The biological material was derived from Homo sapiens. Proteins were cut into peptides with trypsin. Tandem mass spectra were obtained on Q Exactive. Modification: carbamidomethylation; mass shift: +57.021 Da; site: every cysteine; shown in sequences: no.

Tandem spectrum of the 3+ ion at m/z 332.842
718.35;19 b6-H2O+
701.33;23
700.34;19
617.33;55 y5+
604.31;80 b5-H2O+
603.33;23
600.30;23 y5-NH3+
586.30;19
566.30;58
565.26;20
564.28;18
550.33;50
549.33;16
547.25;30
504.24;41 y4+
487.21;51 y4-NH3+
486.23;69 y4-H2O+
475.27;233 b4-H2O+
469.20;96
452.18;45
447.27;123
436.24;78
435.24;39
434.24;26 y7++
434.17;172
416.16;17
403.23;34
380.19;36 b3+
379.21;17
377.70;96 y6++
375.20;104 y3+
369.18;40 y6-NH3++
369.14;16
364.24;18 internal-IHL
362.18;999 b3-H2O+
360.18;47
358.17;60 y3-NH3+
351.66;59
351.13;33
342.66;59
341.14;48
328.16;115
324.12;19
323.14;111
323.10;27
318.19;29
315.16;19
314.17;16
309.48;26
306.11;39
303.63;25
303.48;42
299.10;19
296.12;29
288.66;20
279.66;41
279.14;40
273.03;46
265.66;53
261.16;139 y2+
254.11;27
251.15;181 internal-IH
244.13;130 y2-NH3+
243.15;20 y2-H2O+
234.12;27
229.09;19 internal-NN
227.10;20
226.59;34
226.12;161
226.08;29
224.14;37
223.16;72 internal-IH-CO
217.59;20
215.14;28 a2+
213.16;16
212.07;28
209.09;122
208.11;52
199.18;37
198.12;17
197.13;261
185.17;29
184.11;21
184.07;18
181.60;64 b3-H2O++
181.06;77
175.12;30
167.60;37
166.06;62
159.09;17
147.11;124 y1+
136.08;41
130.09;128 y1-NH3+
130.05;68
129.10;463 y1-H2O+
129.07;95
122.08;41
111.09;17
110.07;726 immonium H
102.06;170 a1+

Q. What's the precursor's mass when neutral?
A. The m/z less the proton mass (1.00728), all multiplied by 3, is 995.504 Da.

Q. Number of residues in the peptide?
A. Residue count: 8.

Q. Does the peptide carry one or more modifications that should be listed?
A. No, nothing to report.

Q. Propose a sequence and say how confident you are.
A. EIHLENNK (very strong)

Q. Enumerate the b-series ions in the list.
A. b3.